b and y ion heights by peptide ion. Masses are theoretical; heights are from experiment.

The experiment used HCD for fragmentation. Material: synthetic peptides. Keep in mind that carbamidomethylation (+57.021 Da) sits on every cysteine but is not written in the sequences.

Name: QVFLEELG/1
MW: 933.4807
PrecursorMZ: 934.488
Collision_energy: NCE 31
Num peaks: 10
189.123 14 y2
228.134 100 b2
318.166 6 y3
375.203 89 b3
447.209 9 y4
488.287 56 b4
560.293 5 y5
617.329 44 b5
746.372 46 b6
859.456 8 b7

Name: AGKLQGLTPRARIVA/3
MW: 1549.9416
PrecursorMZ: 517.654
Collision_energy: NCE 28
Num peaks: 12
129.066 2 b2
257.161 13 b3
370.245 22 b4
391.753 1 y7++
442.277 6 y8++
498.303 5 b5
498.819 3 y9++
527.330 47 y10++
591.359 88 y11++
647.901 100 y12++
711.949 6 y13++
740.460 5 y14++

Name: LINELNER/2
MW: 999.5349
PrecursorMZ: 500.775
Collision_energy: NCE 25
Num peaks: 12
175.119 2 y1
227.175 39 b2
304.162 2 y2
341.218 6 b3
387.691 8 y6++
418.204 10 y3
444.233 6 y7++
470.261 4 b4
531.289 15 y4
660.331 12 y5
774.374 100 y6
887.458 6 y7

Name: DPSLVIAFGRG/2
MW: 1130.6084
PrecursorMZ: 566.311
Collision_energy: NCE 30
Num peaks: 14
213.087 15 b2
289.162 8 y3
300.119 36 b3
413.203 21 b4
436.230 19 y4
507.267 51 y5
508.798 4 y10++
512.271 28 b5
620.352 100 y6
625.356 5 b6
696.393 2 b7
719.420 90 y7
832.504 21 y8
919.536 21 y9

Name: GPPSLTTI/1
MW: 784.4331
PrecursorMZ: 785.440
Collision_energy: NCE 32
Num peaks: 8
155.081 90 b2
252.134 47 b3
339.166 62 b4
452.250 100 b5
553.298 64 b6
631.366 27 y6
654.346 26 b7
728.419 37 y7

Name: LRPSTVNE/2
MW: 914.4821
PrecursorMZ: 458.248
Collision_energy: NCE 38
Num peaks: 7
148.060 51 y1
262.103 30 y2
270.192 49 b2
454.277 11 b4
555.325 100 b5
654.393 39 b6
768.436 23 b7

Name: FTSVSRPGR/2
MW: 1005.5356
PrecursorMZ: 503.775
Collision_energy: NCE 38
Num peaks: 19
175.119 55 y1
232.140 3 y2
243.151 5 y4++
249.123 45 b2
286.667 7 y5++
329.193 100 y3
336.155 8 b3
336.201 13 y6++
379.717 40 y7++
430.241 93 y8++
435.224 5 b4
485.294 5 y4
522.256 2 b5
572.326 28 y5
671.395 15 y6
678.357 27 b6
758.427 57 y7
832.431 22 b8
859.474 27 y8

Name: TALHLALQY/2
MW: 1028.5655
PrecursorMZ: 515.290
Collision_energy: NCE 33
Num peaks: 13
173.092 8 b2
182.081 58 y1
268.663 2 b5++
304.182 9 b6++
310.140 5 y2
360.724 4 b7++
423.235 19 b4
494.261 4 y4
536.319 33 b5
607.356 100 b6
720.440 53 b7
848.499 14 b8
857.488 4 y7

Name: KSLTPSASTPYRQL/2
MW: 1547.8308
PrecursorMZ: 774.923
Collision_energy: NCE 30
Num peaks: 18
216.134 5 b2
329.218 6 b3
430.266 22 b4
560.293 9 y10++
610.817 3 y11++
645.346 5 b12++
676.378 14 y5
685.388 3 b7
709.375 3 b13++
777.425 5 y6
864.457 9 y7
873.468 3 b9
935.495 6 y8
1022.527 8 y9
1119.579 100 y10
1220.627 14 y11
1333.711 6 y12
1420.743 8 y13